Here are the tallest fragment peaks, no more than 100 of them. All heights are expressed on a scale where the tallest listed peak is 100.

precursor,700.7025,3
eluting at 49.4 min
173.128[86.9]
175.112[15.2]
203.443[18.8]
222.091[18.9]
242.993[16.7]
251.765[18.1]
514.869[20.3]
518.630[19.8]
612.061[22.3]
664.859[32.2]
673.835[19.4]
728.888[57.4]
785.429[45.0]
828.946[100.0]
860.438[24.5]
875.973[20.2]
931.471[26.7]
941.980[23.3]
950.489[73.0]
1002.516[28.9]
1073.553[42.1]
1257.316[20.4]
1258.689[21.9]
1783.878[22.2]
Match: SLNESLQAAIAAAKVEEAER
Chance of being right: 90%
Theoretical neutral mass: 2099.0859 Da
Mass error: -0.1 ppm
Bond coverage: 9 of 19
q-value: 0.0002
Measured neutral mass: 2099.086 Da
Residues the ladder does not order: S1-L2, N3-E4, A8-I10, K14-R20
Assigned peaks:
m/z 860.438: y7
m/z 931.471: y8
m/z 1002.516: y9
m/z 1073.553: y10
m/z 664.859: y13(2+)
m/z 728.888: y14(2+)
m/z 785.429: y15(2+)
m/z 828.946: y16(2+)
m/z 950.489: y18(2+)
m/z 941.980: y18-NH3(2+)
m/z 173.128: a2

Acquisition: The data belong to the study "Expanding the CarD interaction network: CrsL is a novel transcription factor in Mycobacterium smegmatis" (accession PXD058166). Sample source (organism): Mycolicibacterium smegmatis. Sample details: material: cells; genotype: wild type (untagged); time: stationary phase (24 h); medium: Middlebrook 7H9 with 0.2% glycerol and 0.05% Tween 80; extract: anti-FLAG immunoprecipitation eluate. Enzyme: trypsin. Measured on Orbitrap Fusion Lumos (HCD).